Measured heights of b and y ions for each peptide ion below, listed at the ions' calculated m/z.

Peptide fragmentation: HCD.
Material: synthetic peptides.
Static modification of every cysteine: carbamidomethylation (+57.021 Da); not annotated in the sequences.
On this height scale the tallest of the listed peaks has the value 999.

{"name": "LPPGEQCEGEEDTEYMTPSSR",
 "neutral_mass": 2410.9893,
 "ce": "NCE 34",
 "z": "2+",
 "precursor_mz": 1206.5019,
 "m_z": [175.119, 211.144, 446.236, 547.283, 841.387, 970.430, 1071.478, 1101.433, 1149.960, 1186.505, 1315.547, 1501.611],
 "i": [454, 458, 934, 308, 514, 258, 923, 339, 999, 317, 300, 295],
 "assignment": ["y1", "b2", "y4", "y5", "y7", "y8", "y9", "y19++", "y20++", "y10", "y11", "y13"]}

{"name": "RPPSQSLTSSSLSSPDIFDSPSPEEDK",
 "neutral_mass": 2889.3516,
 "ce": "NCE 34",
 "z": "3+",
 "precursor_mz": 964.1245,
 "m_z": [147.113, 254.161, 262.140, 327.172, 383.714, 391.182, 434.238, 477.754, 564.786, 566.305, 617.278, 653.337, 664.844, 704.310, 738.330, 766.421, 801.362, 867.468, 888.395, 954.500, 1003.421, 1041.532, 1128.564, 1150.490, 1241.648, 1263.574, 1328.680, 1372.630, 1378.601, 1415.713, 1475.654, 1562.686, 1627.792, 1649.718],
 "i": [148, 39, 148, 81, 45, 67, 222, 132, 44, 67, 999, 136, 113, 125, 159, 394, 835, 260, 830, 249, 552, 184, 494, 857, 341, 158, 267, 75, 191, 482, 645, 64, 109, 173],
 "assignment": ["y1", "b2", "y2", "b6++", "b7++", "y3", "b8++", "b9++", "b11++", "b5", "y5", "b6", "b13++", "y6", "y13++", "b7", "y7", "b8", "y8", "b9", "y9", "b10", "b11", "y10", "b12", "y11", "b13", "b26++", "y12", "b14", "y13", "y14", "b16", "y15"]}

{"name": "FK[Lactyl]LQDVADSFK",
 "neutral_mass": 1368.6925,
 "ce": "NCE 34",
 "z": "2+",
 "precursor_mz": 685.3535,
 "m_z": [147.113, 294.181, 348.192, 381.213, 461.276, 496.240, 567.277, 589.334, 611.819, 666.346, 704.361, 781.373, 909.431, 1022.515, 1222.631],
 "i": [169, 145, 825, 318, 171, 210, 284, 12, 17, 233, 32, 356, 363, 999, 55],
 "assignment": ["y1", "y2", "b2", "y3", "b3", "y4", "y5", "b4", "y10++", "y6", "b5", "y7", "y8", "y9", "y10"]}

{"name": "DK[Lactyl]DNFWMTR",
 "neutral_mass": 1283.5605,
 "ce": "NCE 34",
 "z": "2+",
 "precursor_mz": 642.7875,
 "m_z": [175.119, 276.167, 316.150, 407.207, 431.177, 545.220, 593.286, 692.289, 740.355, 854.398, 878.368, 969.425, 1009.408],
 "i": [247, 262, 221, 326, 113, 36, 476, 69, 266, 441, 11, 999, 8],
 "assignment": ["y1", "y2", "b2", "y3", "b3", "b4", "y4", "b5", "y5", "y6", "b6", "y7", "b7"]}

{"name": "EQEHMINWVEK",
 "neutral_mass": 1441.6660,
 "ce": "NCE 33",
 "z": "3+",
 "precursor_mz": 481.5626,
 "m_z": [147.113, 258.108, 276.155, 375.224, 524.210, 528.768, 561.303, 593.290, 655.250, 675.346, 788.430, 882.377, 919.471],
 "i": [999, 18, 622, 617, 86, 87, 407, 24, 82, 463, 156, 64, 158],
 "assignment": ["y1", "b2", "y2", "y3", "b4", "y8++", "y4", "y9++", "b5", "y5", "y6", "b7", "y7"]}

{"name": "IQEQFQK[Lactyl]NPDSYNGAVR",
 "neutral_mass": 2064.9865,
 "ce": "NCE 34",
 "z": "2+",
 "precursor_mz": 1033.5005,
 "m_z": [175.119, 242.150, 371.193, 402.246, 516.289, 679.352, 766.384, 881.411, 978.464, 1092.507, 1292.623, 1420.682, 1567.750],
 "i": [317, 292, 112, 106, 114, 94, 519, 119, 999, 625, 397, 171, 168],
 "assignment": ["y1", "b2", "b3", "y4", "y5", "y6", "y7", "y8", "y9", "y10", "y11", "y12", "y13"]}

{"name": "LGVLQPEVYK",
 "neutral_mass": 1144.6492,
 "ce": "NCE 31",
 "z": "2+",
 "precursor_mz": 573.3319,
 "m_z": [147.113, 171.113, 270.181, 310.176, 382.203, 383.265, 409.245, 438.745, 511.324, 516.790, 538.287, 608.377, 635.340, 763.398, 876.483, 975.551, 1032.572],
 "i": [239, 328, 659, 204, 13, 48, 126, 12, 13, 5, 51, 8, 999, 177, 416, 65, 277],
 "assignment": ["y1", "b2", "b3", "y2", "y6++", "b4", "y3", "y7++", "b5", "y9++", "y4", "b6", "y5", "y6", "y7", "y8", "y9"]}

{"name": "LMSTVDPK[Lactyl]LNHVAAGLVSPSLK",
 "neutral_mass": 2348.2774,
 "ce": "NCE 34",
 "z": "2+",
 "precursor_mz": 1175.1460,
 "m_z": [147.113, 245.132, 260.197, 347.229, 444.282, 531.314, 630.382, 851.996, 871.525, 942.562, 1041.630, 1292.732, 1308.662, 1405.816, 1702.985],
 "i": [226, 290, 276, 245, 999, 510, 171, 547, 196, 343, 233, 276, 236, 190, 260],
 "assignment": ["y1", "b2", "y2", "y3", "y4", "y5", "y6", "y16++", "y9", "y10", "y11", "y13", "b11", "y14", "y16"]}

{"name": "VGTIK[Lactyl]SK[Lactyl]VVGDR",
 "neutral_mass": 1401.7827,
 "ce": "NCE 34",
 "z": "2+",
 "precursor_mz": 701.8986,
 "m_z": [157.097, 175.119, 258.145, 290.146, 347.167, 371.229, 446.236, 516.788, 545.304, 571.345, 573.330, 614.843, 658.377, 745.420, 832.452, 957.562, 1032.568, 1145.652, 1246.700, 1303.722],
 "i": [61, 300, 227, 27, 250, 33, 245, 79, 185, 21, 38, 23, 12, 225, 999, 10, 903, 163, 39, 71],
 "assignment": ["b2", "y1", "b3", "y2", "y3", "b4", "y4", "y8++", "y5", "b5", "y9++", "b11++", "b6", "y6", "y7", "b8", "y8", "y9", "y10", "y11"]}

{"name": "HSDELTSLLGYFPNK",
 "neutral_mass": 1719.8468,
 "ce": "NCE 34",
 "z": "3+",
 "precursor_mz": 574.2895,
 "m_z": [147.113, 225.098, 261.156, 291.630, 334.674, 340.125, 342.153, 358.208, 419.727, 469.168, 505.277, 582.252, 668.340, 683.299, 725.362, 770.332, 838.446, 883.416, 951.530, 996.500, 1038.562, 1053.521, 1216.584],
 "i": [112, 68, 123, 31, 9, 51, 15, 999, 16, 327, 228, 249, 95, 72, 647, 289, 249, 200, 23, 9, 21, 28, 11],
 "assignment": ["y1", "b2", "y2", "b5++", "y5++", "b3", "b6++", "y3", "y7++", "b4", "y4", "b5", "y5", "b6", "y6", "b7", "y7", "b8", "y8", "b9", "y9", "b10", "b11"]}

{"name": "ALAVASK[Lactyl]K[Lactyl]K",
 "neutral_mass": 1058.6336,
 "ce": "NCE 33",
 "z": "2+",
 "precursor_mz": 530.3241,
 "m_z": [147.113, 185.128, 256.166, 317.692, 347.229, 353.211, 355.234, 357.213, 402.745, 426.271, 547.345, 634.377, 705.414, 804.483, 875.520, 988.604],
 "i": [174, 680, 530, 18, 292, 27, 45, 16, 31, 11, 137, 379, 999, 474, 770, 15],
 "assignment": ["y1", "b2", "b3", "y4++", "y2", "y5++", "b4", "b7++", "y6++", "b5", "y3", "y4", "y5", "y6", "y7", "y8"]}